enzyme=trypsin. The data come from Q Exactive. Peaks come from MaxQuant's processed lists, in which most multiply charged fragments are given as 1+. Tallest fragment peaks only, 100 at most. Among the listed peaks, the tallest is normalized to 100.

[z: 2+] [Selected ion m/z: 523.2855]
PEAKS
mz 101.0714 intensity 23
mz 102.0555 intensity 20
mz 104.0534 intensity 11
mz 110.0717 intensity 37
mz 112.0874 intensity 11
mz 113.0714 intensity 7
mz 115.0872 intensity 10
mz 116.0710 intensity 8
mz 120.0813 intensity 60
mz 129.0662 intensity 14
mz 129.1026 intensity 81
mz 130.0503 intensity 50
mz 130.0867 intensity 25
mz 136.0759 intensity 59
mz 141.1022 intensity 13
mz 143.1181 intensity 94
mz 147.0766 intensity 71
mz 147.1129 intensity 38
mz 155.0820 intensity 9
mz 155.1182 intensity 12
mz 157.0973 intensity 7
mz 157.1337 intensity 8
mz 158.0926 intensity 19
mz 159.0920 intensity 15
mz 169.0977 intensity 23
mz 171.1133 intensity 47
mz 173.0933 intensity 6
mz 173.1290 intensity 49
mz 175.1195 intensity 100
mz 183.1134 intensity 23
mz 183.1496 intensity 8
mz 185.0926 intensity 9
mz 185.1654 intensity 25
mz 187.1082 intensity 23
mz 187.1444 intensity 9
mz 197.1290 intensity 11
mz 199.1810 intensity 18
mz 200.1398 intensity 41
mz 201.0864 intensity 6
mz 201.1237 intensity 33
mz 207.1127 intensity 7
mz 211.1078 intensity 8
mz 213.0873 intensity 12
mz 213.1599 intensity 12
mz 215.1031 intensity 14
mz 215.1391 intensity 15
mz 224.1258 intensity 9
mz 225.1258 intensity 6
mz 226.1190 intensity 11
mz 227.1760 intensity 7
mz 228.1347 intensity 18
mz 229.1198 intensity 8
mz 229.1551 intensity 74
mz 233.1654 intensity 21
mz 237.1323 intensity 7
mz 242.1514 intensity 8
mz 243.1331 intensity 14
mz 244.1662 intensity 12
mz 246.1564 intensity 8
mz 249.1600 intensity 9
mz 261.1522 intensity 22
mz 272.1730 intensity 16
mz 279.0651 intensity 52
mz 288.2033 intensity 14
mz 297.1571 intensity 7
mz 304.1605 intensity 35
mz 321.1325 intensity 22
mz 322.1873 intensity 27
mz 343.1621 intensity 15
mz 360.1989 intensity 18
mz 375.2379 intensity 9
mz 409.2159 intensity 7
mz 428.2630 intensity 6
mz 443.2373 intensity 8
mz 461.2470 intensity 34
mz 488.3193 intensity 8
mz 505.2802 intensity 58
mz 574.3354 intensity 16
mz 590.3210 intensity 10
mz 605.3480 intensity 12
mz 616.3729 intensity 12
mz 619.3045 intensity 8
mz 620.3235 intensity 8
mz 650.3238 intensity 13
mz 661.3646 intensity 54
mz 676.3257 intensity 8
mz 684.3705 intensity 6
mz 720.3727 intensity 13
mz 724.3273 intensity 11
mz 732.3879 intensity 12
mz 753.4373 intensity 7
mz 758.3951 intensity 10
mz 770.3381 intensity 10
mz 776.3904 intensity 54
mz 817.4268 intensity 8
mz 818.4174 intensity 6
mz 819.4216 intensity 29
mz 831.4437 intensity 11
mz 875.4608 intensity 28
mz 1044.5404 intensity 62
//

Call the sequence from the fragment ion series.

The precursor appears at m/z 523.2855 with charge 2+; its neutral mass is 1044.556 Da.

Series: y; read from: C-terminus; start: water plus a proton (19.018):
y1 175.1195: +156.1017 = R
y3 360.1989: +185.0794 = a gap, perhaps A + N, or G + Q
y4 461.2470: +101.0481 = T
y5 574.3354: +113.0884 = L/I
y6 661.3646: +87.0292 = S
y7 776.3904: +115.0258 = D
y8 875.4608: +99.0704 = V
From the last y ion up to MH+: 170.10 = a gap, perhaps A + V, or G + L/I

Together the steps give {170.10}VDSLT{185.0794}R, with each open stretch written as its mass. Leu and Ile weigh the same, so both are written L.

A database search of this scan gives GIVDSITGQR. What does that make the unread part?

170.10 = GI (calculated 170.106)
185.0794 = GQ (calculated 185.080)
Calculated mass 1044.556 Da; observed 1044.556 Da.

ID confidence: secure
Marked peaks: 101.0714 [imm Q], 112.0874 [imm R-NH3], 143.1181 [a2], 158.0926 [y1-NH3], 171.1133 [b2], 175.1195 [y1], 360.1989 [y3], 443.2373 [y4-H2O], 461.2470 [y4], 574.3354 [y5], 661.3646 [y6], 776.3904 [y7], 875.4608 [y8]